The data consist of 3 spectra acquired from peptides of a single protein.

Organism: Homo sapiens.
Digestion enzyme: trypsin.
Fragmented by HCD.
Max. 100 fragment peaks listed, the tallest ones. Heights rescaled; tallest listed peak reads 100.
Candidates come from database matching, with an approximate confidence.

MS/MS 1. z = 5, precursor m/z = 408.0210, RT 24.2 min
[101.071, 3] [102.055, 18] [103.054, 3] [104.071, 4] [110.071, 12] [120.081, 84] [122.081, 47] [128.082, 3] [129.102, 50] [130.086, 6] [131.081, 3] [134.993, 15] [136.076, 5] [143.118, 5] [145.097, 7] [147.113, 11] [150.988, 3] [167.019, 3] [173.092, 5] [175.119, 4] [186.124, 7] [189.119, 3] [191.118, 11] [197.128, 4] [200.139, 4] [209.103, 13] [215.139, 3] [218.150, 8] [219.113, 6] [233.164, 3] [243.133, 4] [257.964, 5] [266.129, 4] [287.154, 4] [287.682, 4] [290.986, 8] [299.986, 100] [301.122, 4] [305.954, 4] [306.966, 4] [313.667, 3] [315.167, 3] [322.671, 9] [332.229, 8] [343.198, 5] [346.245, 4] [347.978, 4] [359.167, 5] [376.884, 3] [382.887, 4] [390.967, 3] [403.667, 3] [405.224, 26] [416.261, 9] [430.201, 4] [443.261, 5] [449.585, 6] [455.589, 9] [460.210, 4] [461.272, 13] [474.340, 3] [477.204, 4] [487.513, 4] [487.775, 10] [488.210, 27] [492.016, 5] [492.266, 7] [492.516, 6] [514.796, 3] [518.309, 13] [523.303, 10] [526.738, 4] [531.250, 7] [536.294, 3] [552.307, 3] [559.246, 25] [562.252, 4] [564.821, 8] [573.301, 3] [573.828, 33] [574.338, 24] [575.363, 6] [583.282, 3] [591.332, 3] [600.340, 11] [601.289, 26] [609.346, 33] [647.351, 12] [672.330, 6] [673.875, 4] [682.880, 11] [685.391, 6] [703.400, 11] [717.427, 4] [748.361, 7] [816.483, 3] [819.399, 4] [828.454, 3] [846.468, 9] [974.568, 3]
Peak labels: {"y1 +K": 147.113, "y2 +A": 218.150, "y3 +K": 346.245, "y4 +K": 474.340, "y6 +NE": 717.427, "y7 +E": 846.468, "y8 +K": 974.568, "y9^2 +A": 523.303, "y10^2 +T": 573.828, "y10^3": 382.887, "y11^2 +A": 609.346, "y12^2 +F": 682.880, "y12^3": 455.589, "y14^3 +EI": 536.294, "b4": 430.201, "b5 +E": 559.246, "b6 +I": 672.330, "b7 +F": 819.399, "y1-H2O": 129.102, "y1-NH3": 130.086, "y2-H2O": 200.139, "y7-H2O": 828.454, "y10-H2O^2": 564.821, "y11-H2O^2": 600.340, "y12-H2O^2": 673.875, "a2": 131.081, "a5": 531.250, "int. SRD": 359.167, "int. SRDE": 488.210, "Imm-E": 102.055, "Imm-F": 120.081}
Proposed sequence: ASRDEIFATAKENEKKAK
Confidence: 99%
Alternative assignments: none in contention

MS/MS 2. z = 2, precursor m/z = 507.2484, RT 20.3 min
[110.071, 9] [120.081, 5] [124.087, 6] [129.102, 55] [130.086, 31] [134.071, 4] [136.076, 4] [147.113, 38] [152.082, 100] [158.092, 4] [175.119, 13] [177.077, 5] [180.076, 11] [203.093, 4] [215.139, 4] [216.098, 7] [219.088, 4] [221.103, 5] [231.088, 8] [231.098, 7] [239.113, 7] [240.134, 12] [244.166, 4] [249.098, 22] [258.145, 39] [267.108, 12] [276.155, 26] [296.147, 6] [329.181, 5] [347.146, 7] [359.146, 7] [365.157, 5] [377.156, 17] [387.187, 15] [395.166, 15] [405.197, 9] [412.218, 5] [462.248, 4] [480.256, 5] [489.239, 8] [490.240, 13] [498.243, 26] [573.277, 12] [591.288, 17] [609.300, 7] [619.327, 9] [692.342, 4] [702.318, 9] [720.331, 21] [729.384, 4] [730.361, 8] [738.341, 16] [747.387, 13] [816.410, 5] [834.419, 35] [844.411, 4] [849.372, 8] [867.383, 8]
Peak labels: {"y1 +K": 147.113, "y2 +E": 276.155, "y3 +E": 405.197, "y5 +LT": 619.327, "y6 +Q": 747.387, "y7 +S": 834.419, "b1 +(+42.01)-H": 180.076, "b2 +S": 267.108, "b3 +Q": 395.166, "b5 +LT": 609.300, "b6 +E": 738.341, "b7 +E": 867.383, "y1-H2O": 129.102, "y1-NH3": 130.086, "y2-H2O": 258.145, "y3-H2O": 387.187, "y6-NH3": 730.361, "y7-H2O": 816.410, "b2-H2O": 249.098, "b3-H2O": 377.156, "b4-H2O": 490.240, "b5-H2O": 591.288, "b5-H2O^2": 296.147, "b6-H2O": 720.331, "b7-H2O": 849.372, "a1": 152.082, "a2": 239.113, "parent-H2O^2": 498.243, "int. LT": 215.139, "int. SQ": 216.098, "int. TE": 231.098, "int. SQL": 329.181, "Imm-H": 110.071}
Proposed sequence: (+42.01)-HSQLTEEK
Confidence: 99%
Alternative assignments: none in contention

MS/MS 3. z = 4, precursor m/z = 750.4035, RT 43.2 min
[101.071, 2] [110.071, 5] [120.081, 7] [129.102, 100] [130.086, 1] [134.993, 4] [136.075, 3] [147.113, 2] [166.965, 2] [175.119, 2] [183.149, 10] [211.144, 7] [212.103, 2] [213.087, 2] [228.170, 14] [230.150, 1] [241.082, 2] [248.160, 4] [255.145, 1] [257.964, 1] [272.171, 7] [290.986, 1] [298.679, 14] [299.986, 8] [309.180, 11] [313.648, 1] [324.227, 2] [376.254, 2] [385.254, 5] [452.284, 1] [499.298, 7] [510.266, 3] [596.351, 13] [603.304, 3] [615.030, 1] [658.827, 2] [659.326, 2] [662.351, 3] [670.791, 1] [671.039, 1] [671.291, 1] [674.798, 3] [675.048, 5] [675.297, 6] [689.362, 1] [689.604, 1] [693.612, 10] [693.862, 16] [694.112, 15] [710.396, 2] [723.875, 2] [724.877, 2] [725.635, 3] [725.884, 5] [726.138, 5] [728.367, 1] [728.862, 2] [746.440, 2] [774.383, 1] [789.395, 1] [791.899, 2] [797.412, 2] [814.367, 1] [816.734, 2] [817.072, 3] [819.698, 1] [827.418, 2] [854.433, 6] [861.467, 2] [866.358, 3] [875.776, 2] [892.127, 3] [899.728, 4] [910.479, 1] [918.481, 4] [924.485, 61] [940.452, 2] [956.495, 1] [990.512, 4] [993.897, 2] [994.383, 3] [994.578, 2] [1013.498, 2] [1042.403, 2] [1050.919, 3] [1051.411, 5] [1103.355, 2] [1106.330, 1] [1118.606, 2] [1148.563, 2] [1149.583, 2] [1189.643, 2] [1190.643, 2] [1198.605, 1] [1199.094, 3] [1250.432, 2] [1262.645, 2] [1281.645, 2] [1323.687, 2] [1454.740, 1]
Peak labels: {"y1 +K": 147.113, "y2 +T": 248.160, "y3 +K": 376.254, "y6 +ELQ": 746.440, "y7 +D": 861.467, "y8 +E": 990.512, "y9 +K": 1118.606, "y10 +A": 1189.643, "y12^2 +MQ": 724.877, "y13^2 +E": 789.395, "y20^3": 816.734, "y21^3 +L": 854.433, "y22^3 +L": 892.127, "y23^3 +P": 924.485, "y23^4": 693.612, "y24^4 +K": 725.635, "b2 +VK": 228.170, "y1-H2O": 129.102, "y1-NH3": 130.086, "y2-H2O": 230.150, "b2-NH3": 211.144, "int. PLL": 324.227, "int. PLLQ": 452.284, "Imm-Q": 101.071, "y23^4 13C": 693.862, "y23^4 13C2": 694.112, "y24^4 13C": 725.884, "y24^4 13C2": 726.138, "y20^3 13C": 817.072, "y10 13C": 1190.643}
Proposed sequence: VKPLLQVTRQEEEMQAKEDELQKTK
Confidence: 99%
Alternative assignments: none in contention

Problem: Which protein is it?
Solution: Myosin-11 (MYH11, P35749).